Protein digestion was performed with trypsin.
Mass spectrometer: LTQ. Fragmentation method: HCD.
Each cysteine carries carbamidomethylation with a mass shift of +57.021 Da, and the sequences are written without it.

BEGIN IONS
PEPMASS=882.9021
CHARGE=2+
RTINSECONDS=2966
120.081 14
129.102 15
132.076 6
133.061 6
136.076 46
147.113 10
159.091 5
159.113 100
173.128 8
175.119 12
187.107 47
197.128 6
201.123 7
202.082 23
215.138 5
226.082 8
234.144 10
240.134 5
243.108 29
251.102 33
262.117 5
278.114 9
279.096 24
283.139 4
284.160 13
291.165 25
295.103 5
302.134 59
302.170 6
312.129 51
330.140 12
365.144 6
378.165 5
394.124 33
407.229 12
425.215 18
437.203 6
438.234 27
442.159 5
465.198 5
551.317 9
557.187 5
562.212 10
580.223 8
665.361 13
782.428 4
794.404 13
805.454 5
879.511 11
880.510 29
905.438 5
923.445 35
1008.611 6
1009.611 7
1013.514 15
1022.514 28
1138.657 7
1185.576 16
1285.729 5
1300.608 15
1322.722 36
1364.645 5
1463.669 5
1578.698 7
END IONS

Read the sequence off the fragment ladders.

Precursor at m/z 882.9021 and 2+, hence neutral mass 1763.790 Da.

y ladder as read from the C-terminus, with water plus a proton (19.018) as the base:
y1 147.113: +128.095 = K
y2 234.144: +87.031 = S
y3 291.165: +57.021 = G
y4 438.234: +147.069 = F
y5 551.317: +113.083 = L/I
y6 665.361: +114.044 = N
y7 794.404: +129.043 = E
y8 923.445: +129.041 = E
y9 1022.514: +99.069 = V
y10 1185.576: +163.062 = Y
y11 1300.608: +115.032 = D
y12 1463.669: +163.061 = Y
y13 1578.698: +115.029 = D
What is left from the last y ion to MH+: 186.10 = a gap that could be W, or S + V

b series, N-terminal end first, starting from the mass of a proton (1.007):
b2 187.107: +186.100 = a gap that could be S + V
b3 302.134: +115.027 = D
b4 465.198: +163.064 = Y
b5 580.223: +115.025 = D

Combined: [186.100]DYDYVEENLFGSK. These steps give only the mass of each gap. L stands for leucine or isoleucine, which have the same mass.

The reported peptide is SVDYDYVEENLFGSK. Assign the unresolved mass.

SV weighs 186.100, for the gap of 186.100.
The peptide's calculated mass is 1763.789 Da.

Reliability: 0.99
Peaks accounted for:
120.081  F immonium
129.102  y1-18
136.076  Y immonium
147.113  y1
159.113  a2
187.107  b2
234.144  y2
251.102  internal-DY-28
279.096  internal-DY
291.165  y3
302.134  b3
378.165  internal-VDY
394.124  internal-DYD
437.203  a4
438.234  y4
442.159  internal-YDY
465.198  b4
551.317  y5
557.187  internal-DYDY
562.212  b5-18
580.223  b5
665.361  y6
794.404  y7
905.438  y8-18
923.445  y8
1022.514  y9
1185.576  y10
1300.608  y11
1463.669  y12
1578.698  y13